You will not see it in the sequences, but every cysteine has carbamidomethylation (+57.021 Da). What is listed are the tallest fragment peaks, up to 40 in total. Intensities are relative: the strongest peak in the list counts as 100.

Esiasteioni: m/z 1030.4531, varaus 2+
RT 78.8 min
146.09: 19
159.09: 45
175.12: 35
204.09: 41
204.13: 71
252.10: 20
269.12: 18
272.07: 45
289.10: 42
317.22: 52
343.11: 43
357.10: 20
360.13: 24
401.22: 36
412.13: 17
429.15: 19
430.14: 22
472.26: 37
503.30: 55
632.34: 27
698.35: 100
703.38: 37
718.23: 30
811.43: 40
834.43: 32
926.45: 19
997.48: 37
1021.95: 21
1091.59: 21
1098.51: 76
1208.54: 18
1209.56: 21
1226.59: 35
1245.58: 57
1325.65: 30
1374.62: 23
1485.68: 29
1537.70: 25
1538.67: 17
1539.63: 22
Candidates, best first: {"QCASQCVQTYMAEWIGK": "firm"}
Modifications: only the fixed ones | Formula: C87H134N24O28S3 | Monoisotopic mass: 2058.8962 Da | Mass error: -2.2 ppm | Cleavages seen: 11 of 16 | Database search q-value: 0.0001
Labelled peaks:
* 159.09 = Imm-W
* 204.13 = y2
* 272.07 = b2-17
* 289.10 = b2
* 317.22 = y3
* 343.11 = b3-17
* 360.13 = b3
* 429.15 = b4-18
* 430.14 = b4-17
* 503.30 = y4
* 632.34 = y5
* 703.38 = y6
* 718.23 = b6-17
* 997.48 = y8
* 1209.56 = y10-17
* 1226.59 = y10
* 1325.65 = y11
* 1485.68 = y12

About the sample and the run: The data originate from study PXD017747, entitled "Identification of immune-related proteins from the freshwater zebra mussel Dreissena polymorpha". The sample comes from Dreissena polymorpha. Proteins were cut into peptides with trypsin. Which instrument? Q Exactive HF.